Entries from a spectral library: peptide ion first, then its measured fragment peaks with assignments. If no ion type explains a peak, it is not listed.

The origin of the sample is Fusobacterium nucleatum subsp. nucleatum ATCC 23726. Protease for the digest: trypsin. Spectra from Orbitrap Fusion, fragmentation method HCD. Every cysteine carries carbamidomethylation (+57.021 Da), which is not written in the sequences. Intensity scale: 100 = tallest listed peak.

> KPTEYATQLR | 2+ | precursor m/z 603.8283
136.076 6.7 = Imm-Y; 158.093 4.4 = y1-NH3; 171.113 11.3 = int PT-CO; 175.119 25.6 = y1;
181.097 7.4 = int PT-H2O; 199.108 12.3 = int PT; 203.103 2.6 = int TE-CO; 208.145 4.1 = b2-H2O;
209.129 15.1 = b2-NH3; 226.155 30.2 = b2; 231.098 4.9 = int TE; 271.177 5.1 = y2-NH3;
288.204 4.1 = y2; 310.141 9.8 = int PTE-H2O; 327.203 2.2 = b3; 328.151 8.4 = int PTE;
399.236 2.2 = y3-NH3; 416.263 4.0 = y3; 491.215 3.8 = int PTEY; 500.285 3.1 = y4-NH3;
517.311 14.2 = y4; 539.782 15.8 = y9++; 562.253 2.6 = int PTEYA; 588.348 27.9 = y5;
594.823 9.4 = precursor-H2O++; 595.319 11.7 = precursor-NH3++; 673.319 2.3 = b6-NH3; 734.389 2.0 = y6-NH3;
751.412 51.7 = y6; 862.444 4.3 = y7-H2O; 880.455 48.4 = y7; 919.461 2.4 = b8;
963.492 13.0 = y8-H2O; 981.502 77.3 = y8; 1060.545 5.6 = y9-H2O; 1078.555 100.0 = y9
Posterior probability: 99%

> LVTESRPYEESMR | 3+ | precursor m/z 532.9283
136.076 16.6 = Imm-Y; 158.093 3.1 = y1-NH3; 175.119 14.3 = y1; 185.165 50.4 = a2;
201.124 2.4 = int VT; 203.103 7.6 = int TE-CO; 213.160 13.4 = b2; 217.082 2.0 = int ES;
231.098 5.9 = int TE; 244.141 2.0 = int SR; 289.133 2.6 = y2-NH3; 306.160 1.6 = y2;
393.192 8.1 = y3; 456.201 4.8 = y7++; 474.232 6.5 = int TESR; 522.235 7.1 = y4;
525.738 1.6 = y8-NH3++; 577.768 43.5 = y9++; 633.285 2.5 = y10-H2O++; 642.289 11.2 = y10++;
651.278 3.8 = y5; 683.808 3.6 = y11-H2O++; 684.304 3.7 = y11-NH3++; 692.813 100.0 = y11++;
733.342 6.3 = y12-H2O++; 742.347 20.2 = y12++; 814.341 3.8 = y6; 893.382 1.5 = y7-H2O;
911.394 33.8 = y7; 1050.466 2.1 = y8-NH3; 1051.471 2.2 = y8-NH3 isotope; 1137.500 4.7 = y9-NH3
Posterior probability: 99%

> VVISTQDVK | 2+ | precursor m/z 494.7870
101.071 4.5 = Imm-Q; 129.102 20.2 = y1-H2O; 130.086 11.0 = y1-NH3; 147.113 24.4 = y1;
171.077 4.0 = int ST-H2O; 171.149 100.0 = a2; 173.129 10.5 = int IS-CO; 183.113 2.7 = int IS-H2O;
185.165 7.4 = int VI-CO; 189.087 2.8 = int ST; 199.144 38.2 = b2; 201.124 11.2 = int IS;
212.104 2.0 = int TQ-H2O; 213.160 2.2 = int VI; 216.098 2.4 = int QD-CO; 230.114 5.8 = int TQ;
244.093 16.2 = int QD; 246.182 20.9 = y2; 299.136 2.8 = int STQ-H2O; 317.146 2.6 = int STQ;
327.131 3.9 = int TQD-H2O; 343.162 4.3 = int QDV; 345.141 17.4 = int TQD; 361.209 13.2 = y3;
432.173 23.4 = int STQD; 444.210 2.4 = int TQDV; 471.257 3.9 = y4-H2O; 472.242 5.7 = y4-NH3;
489.268 5.9 = y4; 590.315 14.6 = y5; 659.337 2.6 = y6-H2O; 677.347 41.3 = y6;
772.421 3.1 = y7-H2O; 790.432 44.3 = y7; 889.500 6.0 = y8
Posterior probability: 99%